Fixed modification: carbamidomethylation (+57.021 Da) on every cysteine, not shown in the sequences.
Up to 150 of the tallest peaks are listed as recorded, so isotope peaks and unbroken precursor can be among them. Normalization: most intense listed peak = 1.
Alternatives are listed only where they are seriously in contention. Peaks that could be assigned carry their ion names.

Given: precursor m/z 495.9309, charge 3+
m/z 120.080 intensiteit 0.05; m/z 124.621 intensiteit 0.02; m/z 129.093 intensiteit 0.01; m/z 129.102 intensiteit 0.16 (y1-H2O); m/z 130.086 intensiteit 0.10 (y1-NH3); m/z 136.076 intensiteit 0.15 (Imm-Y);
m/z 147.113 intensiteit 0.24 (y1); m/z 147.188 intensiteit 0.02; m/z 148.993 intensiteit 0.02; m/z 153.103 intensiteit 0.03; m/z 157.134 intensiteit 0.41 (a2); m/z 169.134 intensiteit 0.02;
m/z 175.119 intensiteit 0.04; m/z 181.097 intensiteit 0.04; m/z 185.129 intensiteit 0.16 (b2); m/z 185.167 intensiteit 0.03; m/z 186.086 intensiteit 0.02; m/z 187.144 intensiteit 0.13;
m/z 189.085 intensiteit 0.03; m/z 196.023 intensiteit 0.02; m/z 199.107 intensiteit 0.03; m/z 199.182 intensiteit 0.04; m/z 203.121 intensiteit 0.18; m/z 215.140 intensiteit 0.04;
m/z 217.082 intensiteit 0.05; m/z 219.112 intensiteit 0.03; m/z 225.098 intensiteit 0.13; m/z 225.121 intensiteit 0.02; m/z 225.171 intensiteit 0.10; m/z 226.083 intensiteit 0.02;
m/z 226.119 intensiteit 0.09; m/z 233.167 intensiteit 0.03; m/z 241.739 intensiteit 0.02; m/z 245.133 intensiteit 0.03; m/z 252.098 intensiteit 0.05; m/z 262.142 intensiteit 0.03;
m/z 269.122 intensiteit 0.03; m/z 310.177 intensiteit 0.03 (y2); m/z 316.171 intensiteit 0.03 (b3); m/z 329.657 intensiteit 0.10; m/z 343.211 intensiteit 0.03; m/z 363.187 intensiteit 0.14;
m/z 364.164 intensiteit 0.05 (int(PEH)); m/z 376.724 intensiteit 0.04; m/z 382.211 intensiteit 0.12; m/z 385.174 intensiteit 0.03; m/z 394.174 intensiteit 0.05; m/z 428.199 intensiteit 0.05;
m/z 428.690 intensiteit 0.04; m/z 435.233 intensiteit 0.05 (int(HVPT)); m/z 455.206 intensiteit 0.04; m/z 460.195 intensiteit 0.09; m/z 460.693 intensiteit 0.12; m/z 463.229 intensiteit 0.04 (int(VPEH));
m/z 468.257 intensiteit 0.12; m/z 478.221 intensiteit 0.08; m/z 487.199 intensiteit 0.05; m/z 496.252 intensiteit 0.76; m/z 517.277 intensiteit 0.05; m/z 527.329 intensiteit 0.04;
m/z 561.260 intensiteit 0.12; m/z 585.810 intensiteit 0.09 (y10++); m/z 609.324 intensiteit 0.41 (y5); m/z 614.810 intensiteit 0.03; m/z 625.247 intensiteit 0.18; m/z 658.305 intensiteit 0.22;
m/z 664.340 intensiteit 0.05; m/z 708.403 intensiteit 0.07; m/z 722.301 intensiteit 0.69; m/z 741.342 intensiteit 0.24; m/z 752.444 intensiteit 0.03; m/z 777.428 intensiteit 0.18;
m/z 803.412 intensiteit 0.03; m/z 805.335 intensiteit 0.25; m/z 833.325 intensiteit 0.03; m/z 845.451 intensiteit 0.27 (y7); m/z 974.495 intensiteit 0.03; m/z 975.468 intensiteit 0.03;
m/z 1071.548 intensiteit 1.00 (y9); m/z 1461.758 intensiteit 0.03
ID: ALMVPEHVPTTYK
Conf.: confident, 99%
Could also be: none close
Modifications: none
Elemental formula: C68H108N16O19S
Theoretical neutral mass: 1484.7697 Da
Precursor error: +0.8 ppm
Explained intensity: 37%
Backbone bonds with an ion: 7 of 12
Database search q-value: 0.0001

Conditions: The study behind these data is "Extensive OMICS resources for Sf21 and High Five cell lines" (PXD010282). Species in the dataset: Spodoptera frugiperda and Trichoplusia ni. Sample details: strain: High Five; material: cells; extract: tryptic peptides, high pH reversed-phase prefractionated; method: MaxQuant Andromeda peak list, HCD FTMS. The sample was digested using trypsin. Fragment m/z values are singly charged equivalents where a charge could be assigned, and as recorded otherwise.